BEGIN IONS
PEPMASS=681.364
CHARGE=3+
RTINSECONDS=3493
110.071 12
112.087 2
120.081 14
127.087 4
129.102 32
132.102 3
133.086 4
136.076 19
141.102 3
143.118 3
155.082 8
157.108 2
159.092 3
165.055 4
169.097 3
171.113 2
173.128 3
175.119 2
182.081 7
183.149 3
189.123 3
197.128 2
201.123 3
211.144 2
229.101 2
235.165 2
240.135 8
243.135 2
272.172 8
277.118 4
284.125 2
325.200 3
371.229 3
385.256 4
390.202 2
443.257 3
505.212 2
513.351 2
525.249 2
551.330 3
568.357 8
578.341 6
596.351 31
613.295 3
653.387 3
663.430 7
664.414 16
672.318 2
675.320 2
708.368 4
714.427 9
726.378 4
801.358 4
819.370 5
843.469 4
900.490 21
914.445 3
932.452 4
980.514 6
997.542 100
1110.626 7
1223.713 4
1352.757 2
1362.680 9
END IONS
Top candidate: EKGPMFELLPGESNKIPR (near certain)
Formula: C91H148N24O27S
Explained intensity: 55%
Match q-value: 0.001
Source protein: Serglycin (SRGN, P10124)
Residues: 52-69
Protein's organism: Homo sapiens
Measured neutral mass: 2041.070 Da
Fragment ions:
175.119 y1
272.172 y2
385.256 y3
513.351 y4
714.427 y6
843.469 y7
900.490 y8
997.542 y9
1110.626 y10
1223.713 y11
1352.757 y12
819.370 b7
932.452 b8
157.108 y1-18
980.514 y9-17
240.135 b2-18
525.249 b5-18
672.318 b6-18
801.358 b7-18
914.445 b8-18
127.087 internal GP-28
155.082 internal GP
183.149 internal LP-28
211.144 internal LP
229.101 internal PM
243.135 internal EL
277.118 internal FE
284.125 internal PGE
390.202 internal FEL
505.212 internal PMFE
613.295 internal PGESNK
112.087 imm(R-17)
120.081 imm(F)

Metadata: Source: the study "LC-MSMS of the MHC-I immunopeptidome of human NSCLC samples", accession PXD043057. The sample was sourced from Homo sapiens. Sample details: material: lung tumor tissue; clinical group: non-small cell lung carcinoma; extract: MHC class I immunoprecipitation (W6/32), eluted peptides. The experiment did not involve protease digestion of the sample. Acquisition was done on orbitrap.